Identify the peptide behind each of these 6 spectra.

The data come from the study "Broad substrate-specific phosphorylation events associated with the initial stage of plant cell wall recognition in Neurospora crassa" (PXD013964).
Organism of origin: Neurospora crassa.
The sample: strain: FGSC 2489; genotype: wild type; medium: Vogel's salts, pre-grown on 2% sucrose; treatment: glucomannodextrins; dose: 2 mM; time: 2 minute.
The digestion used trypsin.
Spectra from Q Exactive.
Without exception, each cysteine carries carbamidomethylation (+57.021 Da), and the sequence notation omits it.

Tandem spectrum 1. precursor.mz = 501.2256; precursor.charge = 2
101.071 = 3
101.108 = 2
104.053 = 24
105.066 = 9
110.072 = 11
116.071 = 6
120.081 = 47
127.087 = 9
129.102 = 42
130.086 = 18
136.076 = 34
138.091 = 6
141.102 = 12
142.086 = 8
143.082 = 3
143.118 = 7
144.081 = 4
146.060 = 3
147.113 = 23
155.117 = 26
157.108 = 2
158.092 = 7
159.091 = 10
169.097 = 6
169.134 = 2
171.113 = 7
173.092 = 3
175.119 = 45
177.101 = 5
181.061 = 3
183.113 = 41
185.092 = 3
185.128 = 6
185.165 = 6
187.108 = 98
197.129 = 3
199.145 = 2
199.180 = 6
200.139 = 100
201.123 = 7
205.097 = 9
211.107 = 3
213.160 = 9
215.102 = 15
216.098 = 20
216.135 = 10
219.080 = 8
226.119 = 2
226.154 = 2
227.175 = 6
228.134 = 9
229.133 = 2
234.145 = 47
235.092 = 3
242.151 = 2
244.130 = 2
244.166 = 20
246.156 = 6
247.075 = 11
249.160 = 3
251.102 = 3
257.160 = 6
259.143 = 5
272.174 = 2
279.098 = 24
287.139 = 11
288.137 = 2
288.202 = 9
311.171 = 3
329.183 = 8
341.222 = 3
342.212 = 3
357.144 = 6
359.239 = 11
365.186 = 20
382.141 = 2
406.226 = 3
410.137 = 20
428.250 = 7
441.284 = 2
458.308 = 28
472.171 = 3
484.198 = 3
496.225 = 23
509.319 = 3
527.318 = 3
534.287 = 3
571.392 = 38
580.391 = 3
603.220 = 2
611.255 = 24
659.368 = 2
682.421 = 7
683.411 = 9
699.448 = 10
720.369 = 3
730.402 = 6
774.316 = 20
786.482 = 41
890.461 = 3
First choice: NLYDMMSK (confident)
Elemental formula: C42H68N10O14S2; Mass error: +0.9 ppm; Explained intensity: 34%; Protein: Ubiquitin carboxyl-terminal hydrolase (NCU01919, Q7SH87)
Peak assignments: y1 147.113, y2 234.145, y3 365.186, y4 496.225, y5 611.255, y6 774.316, b2 228.134, y1-H2O 129.102, y1-NH3 130.086, y2-H2O 216.135, b2-NH3 211.107, a2 200.139, internal-YDM 410.137, imm K 101.108, imm M 104.053, imm Y 136.076

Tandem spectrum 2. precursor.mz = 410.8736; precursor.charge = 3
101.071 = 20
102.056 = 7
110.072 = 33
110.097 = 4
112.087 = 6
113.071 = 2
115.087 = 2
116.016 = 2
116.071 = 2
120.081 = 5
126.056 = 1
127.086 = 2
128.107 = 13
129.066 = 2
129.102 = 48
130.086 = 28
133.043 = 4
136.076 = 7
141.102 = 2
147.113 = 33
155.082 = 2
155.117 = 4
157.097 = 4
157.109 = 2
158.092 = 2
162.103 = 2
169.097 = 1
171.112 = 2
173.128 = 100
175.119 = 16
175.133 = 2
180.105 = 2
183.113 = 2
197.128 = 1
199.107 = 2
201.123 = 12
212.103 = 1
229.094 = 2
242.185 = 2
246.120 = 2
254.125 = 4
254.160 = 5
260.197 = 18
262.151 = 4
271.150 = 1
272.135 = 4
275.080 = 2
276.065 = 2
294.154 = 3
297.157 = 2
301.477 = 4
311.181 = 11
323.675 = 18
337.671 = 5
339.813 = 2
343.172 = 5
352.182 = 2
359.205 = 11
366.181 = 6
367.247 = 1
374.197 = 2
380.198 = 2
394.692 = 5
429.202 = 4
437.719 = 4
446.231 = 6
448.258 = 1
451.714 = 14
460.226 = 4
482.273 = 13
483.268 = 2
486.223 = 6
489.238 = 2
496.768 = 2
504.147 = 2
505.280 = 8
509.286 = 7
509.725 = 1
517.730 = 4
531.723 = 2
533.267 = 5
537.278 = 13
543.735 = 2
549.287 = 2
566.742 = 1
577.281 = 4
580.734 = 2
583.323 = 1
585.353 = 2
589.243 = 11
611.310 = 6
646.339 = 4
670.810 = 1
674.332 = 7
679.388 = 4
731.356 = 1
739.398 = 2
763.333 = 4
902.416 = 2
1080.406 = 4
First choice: RPLDESSSPSR (fairly confident)
Elemental formula: C49H83N17O20; Mass error: -0.9 ppm; Explained intensity: 14%; Protein: KH domain RNA binding protein (NCU09237, Q7SCU3)
Peak assignments: y1 175.119, y2 262.151, y3 359.205, y3(2+) 180.105, y4 446.231, y5 533.267, y9(2+) 489.238, b2 254.160, b3 367.247, b4 482.273, b5 611.310, y1-H2O 157.109, y1-NH3 158.092, y4-NH3 429.202, b5-H2O(2+) 297.157, a5 583.323, imm E 102.056, imm R-NH3 112.087

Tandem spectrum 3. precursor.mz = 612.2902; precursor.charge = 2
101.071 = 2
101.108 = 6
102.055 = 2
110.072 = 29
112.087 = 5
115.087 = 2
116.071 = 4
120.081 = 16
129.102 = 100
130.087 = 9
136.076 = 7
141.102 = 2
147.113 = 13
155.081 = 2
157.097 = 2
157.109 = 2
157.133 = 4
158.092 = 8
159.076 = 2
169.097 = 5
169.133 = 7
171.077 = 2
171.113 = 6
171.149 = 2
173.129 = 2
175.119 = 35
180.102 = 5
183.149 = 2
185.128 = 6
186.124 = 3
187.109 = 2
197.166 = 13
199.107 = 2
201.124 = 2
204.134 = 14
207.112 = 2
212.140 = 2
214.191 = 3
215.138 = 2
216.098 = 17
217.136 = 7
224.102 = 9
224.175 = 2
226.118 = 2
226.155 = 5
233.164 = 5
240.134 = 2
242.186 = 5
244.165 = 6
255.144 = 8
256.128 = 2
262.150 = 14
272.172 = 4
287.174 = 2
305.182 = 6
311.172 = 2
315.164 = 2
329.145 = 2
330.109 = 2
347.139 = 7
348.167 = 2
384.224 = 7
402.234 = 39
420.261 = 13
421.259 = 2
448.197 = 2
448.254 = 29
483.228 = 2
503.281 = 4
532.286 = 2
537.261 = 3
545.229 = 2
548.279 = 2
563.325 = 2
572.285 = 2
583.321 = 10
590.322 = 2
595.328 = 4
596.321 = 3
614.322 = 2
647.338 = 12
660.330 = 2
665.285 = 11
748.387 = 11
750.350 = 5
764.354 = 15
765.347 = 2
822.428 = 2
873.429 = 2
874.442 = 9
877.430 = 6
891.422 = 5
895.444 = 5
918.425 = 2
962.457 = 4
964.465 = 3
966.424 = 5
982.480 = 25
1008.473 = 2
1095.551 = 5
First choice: TNMLVSGGSDSR (confident)
Elemental formula: C47H82N16O20S; Mass error: +3.8 ppm; Explained intensity: 17%; Protein: Polarity defective-5 (pod-5, Q1K7Q6)
Peak assignments: y1 175.119, y2 262.150, y7 665.285, y8 764.354, y9 877.430, y10 1008.473, b2 216.098, b3 347.139, y1-H2O 157.109, y1-NH3 158.092, b3-NH3 330.109, imm R-NH3 112.087

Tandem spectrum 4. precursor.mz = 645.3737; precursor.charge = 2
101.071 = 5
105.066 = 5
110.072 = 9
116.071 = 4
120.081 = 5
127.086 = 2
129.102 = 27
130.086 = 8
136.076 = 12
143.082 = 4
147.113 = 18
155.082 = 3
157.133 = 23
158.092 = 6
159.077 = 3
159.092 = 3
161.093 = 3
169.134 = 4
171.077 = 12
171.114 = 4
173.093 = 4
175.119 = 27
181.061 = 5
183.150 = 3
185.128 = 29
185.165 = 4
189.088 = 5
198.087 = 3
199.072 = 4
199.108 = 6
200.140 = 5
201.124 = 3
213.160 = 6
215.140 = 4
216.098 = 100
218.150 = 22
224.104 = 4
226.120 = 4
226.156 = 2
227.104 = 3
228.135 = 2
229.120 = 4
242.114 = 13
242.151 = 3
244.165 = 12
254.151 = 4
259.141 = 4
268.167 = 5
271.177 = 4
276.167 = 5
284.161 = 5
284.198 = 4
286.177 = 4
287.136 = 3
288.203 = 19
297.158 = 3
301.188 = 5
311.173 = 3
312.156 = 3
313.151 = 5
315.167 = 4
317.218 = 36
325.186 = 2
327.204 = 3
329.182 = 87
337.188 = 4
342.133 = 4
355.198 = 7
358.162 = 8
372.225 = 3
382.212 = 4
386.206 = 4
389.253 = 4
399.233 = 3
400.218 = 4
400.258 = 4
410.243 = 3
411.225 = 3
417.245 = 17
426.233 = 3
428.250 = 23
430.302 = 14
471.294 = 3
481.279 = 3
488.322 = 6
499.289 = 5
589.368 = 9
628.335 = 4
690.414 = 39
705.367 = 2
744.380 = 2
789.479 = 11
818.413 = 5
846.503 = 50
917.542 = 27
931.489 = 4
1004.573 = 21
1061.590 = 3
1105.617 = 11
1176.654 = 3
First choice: LATSAGVTTVITR (confident)
Elemental formula: C55H100N16O19; Mass error: -1.7 ppm; Explained intensity: 52%; Protein: Glutamate 5-kinase (pro-4, Q7RYM2)
Peak assignments: y1 175.119, y2 276.167, y3 389.253, y4 488.322, y5 589.368, y6 690.414, y7 789.479, y8 846.503, y9 917.542, y10 1004.573, y11 1105.617, y12 1176.654, b2 185.128, b3 286.177, y1-NH3 158.092, y2-NH3 259.141, y3-NH3 372.225, y4-NH3 471.294, b3-H2O 268.167, b4-H2O 355.198, b5-H2O 426.233, a2 157.133, internal-SAG-H2O 198.087, internal-SAG 216.098, internal-AGV 228.135, internal-SAGV 315.167, internal-AGVT 329.182

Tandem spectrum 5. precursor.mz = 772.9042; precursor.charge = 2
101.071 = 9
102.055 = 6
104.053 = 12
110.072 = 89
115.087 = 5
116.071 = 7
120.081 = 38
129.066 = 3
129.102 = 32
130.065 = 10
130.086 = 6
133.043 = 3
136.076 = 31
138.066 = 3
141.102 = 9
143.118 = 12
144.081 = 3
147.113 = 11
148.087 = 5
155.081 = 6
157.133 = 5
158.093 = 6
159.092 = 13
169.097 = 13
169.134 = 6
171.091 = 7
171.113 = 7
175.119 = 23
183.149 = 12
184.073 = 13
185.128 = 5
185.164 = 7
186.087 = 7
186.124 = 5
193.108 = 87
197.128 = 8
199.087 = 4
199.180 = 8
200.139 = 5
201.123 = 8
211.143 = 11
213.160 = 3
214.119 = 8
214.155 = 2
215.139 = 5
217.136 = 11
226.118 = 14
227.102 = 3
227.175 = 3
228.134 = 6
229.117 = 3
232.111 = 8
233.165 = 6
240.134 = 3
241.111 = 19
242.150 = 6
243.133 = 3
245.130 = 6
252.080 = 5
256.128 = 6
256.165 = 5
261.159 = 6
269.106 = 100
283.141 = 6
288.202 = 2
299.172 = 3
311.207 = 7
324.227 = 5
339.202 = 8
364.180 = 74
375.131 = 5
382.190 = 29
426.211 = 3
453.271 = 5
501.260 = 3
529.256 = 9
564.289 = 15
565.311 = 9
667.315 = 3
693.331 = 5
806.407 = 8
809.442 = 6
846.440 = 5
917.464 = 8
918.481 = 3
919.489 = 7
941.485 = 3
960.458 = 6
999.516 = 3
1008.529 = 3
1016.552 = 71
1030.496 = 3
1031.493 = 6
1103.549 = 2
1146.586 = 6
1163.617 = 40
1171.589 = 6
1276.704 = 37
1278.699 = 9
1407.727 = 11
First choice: HMIFPLLEFNAGR (confident)
Elemental formula: C72H109N19O17S; Mass error: -2.0 ppm; Explained intensity: 58%; Protein: Eukaryotic translation initiation factor 3 subunit E (int-6, Q7S519)
Peak assignments: y1 175.119, y5 564.289, y6 693.331, y7 806.407, y8 919.489, y9 1016.552, y10 1163.617, y11 1276.704, y12 1407.727, b2 269.106, b3 382.190, b4 529.256, y1-NH3 158.093, y9-NH3 999.516, y10-NH3 1146.586, b3-H2O 364.180, a2 241.111, a4 501.260, internal-AG-CO 101.071, internal-AG 129.066, internal-PL-CO 183.149, internal-NA 186.087, internal-LL-CO 199.180, internal-PL 211.143, internal-LE-CO 215.139, internal-MI-CO 217.136, internal-LL 227.175, internal-IF-CO 233.165, internal-LE 243.133, internal-MI 245.130, internal-IF 261.159, internal-PLL 324.227, internal-PLLE 453.271, imm E 102.055, imm M 104.053, imm H 110.072, imm F 120.081

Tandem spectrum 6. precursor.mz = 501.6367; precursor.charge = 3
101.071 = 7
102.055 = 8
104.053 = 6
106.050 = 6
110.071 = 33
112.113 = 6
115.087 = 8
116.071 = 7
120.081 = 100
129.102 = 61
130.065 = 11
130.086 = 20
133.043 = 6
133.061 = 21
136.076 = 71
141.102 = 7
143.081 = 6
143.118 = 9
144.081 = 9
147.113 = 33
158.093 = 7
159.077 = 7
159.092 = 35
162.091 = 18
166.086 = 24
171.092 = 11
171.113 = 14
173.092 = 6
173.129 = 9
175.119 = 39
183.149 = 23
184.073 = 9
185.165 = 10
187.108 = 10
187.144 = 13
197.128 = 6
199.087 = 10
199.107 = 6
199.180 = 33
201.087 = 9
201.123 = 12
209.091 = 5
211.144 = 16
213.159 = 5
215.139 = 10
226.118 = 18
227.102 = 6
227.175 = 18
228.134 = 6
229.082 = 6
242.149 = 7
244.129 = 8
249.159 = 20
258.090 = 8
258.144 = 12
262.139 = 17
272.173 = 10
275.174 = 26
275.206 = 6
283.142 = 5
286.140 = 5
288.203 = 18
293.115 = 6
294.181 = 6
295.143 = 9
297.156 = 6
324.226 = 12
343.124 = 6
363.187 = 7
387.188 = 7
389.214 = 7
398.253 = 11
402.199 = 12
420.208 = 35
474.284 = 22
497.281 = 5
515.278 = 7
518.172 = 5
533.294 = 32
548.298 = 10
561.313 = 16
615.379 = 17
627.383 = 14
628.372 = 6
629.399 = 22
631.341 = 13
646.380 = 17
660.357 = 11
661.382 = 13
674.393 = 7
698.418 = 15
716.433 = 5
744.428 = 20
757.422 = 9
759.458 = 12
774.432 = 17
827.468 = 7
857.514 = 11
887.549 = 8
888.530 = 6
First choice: RLQYLTILLNQK (fairly confident)
Elemental formula: C69H119N19O18; Mass error: -6.5 ppm; Explained intensity: 21%; Protein: Mediator of RNA polymerase II transcription subunit 5 (MED5, Q7S824)
Peak assignments: y1 147.113, y2 275.174, y3 389.214, y5 615.379, b3 398.253, b4 561.313, b5 674.393, b7 888.530, y1-H2O 129.102, y1-NH3 130.086, y2-NH3 258.144, b6-H2O 757.422, imm Q 101.071, imm Y 136.076